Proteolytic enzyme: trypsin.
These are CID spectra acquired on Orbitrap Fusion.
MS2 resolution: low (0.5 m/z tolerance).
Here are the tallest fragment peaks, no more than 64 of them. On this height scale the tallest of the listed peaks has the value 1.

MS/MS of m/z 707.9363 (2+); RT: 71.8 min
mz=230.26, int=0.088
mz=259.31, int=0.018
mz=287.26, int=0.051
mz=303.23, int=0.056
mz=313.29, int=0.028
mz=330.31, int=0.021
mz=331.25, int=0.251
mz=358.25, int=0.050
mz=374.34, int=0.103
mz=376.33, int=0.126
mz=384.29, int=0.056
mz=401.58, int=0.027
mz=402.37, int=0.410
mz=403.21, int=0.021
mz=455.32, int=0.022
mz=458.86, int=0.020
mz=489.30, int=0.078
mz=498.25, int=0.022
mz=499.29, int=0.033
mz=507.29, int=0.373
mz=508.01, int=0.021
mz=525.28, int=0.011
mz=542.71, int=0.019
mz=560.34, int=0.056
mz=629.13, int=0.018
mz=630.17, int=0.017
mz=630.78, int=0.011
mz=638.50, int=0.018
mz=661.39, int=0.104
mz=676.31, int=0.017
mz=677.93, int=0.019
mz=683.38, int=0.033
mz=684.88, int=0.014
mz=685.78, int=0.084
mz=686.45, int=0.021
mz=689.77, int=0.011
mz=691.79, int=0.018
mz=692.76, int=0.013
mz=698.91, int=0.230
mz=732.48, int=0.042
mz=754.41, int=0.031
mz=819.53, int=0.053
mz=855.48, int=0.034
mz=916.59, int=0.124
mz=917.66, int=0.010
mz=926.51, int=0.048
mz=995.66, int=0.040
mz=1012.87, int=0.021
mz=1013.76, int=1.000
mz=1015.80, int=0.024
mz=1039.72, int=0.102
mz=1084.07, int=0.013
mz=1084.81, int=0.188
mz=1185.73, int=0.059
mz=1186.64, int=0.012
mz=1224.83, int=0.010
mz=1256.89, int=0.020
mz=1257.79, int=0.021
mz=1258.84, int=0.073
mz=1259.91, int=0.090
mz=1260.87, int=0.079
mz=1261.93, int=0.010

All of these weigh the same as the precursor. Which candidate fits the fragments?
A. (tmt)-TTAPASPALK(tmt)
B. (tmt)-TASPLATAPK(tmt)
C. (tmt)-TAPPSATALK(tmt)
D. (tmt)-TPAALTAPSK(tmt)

(tmt)-TAPPSATALK(tmt), listed as C.

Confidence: 99%
Peak annotations: 303.23 = a1; 331.25 = b1; 374.34 = a2; 376.33 = y1; 384.29 = b2-H2O; 402.37 = b2; 403.21 = b2 isotope; 489.30 = y2; 499.29 = b3; 507.29 = y8++; 560.34 = y3; 661.39 = y4; 683.38 = b5; 698.91 = precursor-H2O++; 732.48 = y5; 754.41 = b6; 819.53 = y6; 855.48 = b7; 916.59 = y7; 917.66 = y7 isotope; 926.51 = b8; 995.66 = y8-H2O; 1013.76 = y8; 1039.72 = b9; 1084.81 = y9